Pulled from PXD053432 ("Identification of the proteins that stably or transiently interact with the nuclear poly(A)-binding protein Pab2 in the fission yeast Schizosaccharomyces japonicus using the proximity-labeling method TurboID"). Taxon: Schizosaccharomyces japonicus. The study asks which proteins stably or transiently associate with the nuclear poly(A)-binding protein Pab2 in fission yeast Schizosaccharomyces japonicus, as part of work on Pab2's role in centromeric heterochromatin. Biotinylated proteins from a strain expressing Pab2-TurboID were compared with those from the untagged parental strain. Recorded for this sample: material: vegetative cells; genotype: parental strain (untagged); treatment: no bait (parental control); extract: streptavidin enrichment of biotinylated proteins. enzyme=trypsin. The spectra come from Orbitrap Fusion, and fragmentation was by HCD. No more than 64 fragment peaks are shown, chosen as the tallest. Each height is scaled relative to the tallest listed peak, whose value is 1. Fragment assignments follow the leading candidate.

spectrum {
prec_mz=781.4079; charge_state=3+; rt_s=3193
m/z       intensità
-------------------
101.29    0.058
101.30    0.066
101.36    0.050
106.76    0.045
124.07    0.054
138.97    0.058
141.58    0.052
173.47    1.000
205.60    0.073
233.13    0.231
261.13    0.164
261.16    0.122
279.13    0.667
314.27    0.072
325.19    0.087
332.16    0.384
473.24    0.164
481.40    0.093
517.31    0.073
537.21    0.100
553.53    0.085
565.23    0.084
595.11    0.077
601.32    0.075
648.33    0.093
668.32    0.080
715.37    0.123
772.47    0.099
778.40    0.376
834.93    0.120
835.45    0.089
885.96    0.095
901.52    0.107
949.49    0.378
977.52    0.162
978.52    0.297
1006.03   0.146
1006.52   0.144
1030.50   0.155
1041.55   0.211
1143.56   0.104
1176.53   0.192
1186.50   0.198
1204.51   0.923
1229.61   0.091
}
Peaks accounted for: y2 +NK 261.16; y4 +PN[+0.9840] 473.24; y5 +K 601.32; y6 +N 715.37; y8 +WE 1030.50; y9 +L 1143.56; y13(2+) 778.40; y14(2+) +L 834.93; y17(2+) +GAT 949.49; y18(2+) +L 1006.03; b2 +M[+15.9949]I 261.13; b3 +A 332.16; b19(2+) 1041.55; a2 233.13
Candidate sequences:
1. M[+15.9949]IALGATLPSVELWENKPN[+0.9840]NK (95%)
Modifications: oxidation on M1 and deamidation on N19
Formula: C104H168N26O33S
Share of listed intensity explained: 34%
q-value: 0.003
Protein: Thioredoxin peroxidase (pmp20, B6K3I1)
Residues: 1-21
Taxon: Schizosaccharomyces japonicus
Neutral mass: 2341.202 Da